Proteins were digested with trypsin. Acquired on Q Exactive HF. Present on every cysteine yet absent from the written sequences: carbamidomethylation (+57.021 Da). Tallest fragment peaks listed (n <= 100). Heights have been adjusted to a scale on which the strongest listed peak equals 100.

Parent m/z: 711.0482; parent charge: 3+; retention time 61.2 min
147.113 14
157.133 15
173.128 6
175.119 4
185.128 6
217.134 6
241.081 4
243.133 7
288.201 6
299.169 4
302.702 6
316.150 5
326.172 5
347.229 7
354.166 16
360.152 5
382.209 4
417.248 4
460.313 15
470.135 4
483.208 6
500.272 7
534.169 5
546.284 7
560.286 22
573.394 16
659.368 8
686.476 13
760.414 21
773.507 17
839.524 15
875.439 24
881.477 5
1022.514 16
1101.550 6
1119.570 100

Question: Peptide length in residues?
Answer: The peptide is 19 residues long.

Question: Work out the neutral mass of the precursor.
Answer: With 1.00728 as the proton mass, (m/z − 1.00728) × 3 = 2130.123 Da.

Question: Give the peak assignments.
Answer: y1 +R 175.119, y2 +L 288.201, y3 +E 417.248, y4 +E 546.284, y5 +L 659.368, y6 +T 760.414, y7 +D 875.439, y8 +F 1022.514, y9 +P 1119.570, y9 2+ 560.286, b2 +AL 185.128, b5 +SEV 500.272, y9-H2O 1101.550, b9-H2O 881.477, a2 157.133, internal-LE 243.133, internal-LGQ 299.169, internal-SEV 316.150, internal-PFD 360.152

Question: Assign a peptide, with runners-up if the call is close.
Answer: ALSEVLGQTLPFDTLEELR
Conf.: 0.99

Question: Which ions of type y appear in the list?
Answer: y1, y2, y3, y4, y5, y6, y7, y8 and y9.

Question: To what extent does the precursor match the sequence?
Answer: Using the theoretical m/z of 711.0476, one obtains an error of +0.9 ppm.

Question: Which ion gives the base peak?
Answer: The annotation at m/z 1119.570 is y9, which stands for the last 9 residues (PFDTLEELR), charge 1+.

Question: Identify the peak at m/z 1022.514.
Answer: At m/z 1022.514: y8, corresponding to the last 8 residues (FDTLEELR), charge 1+.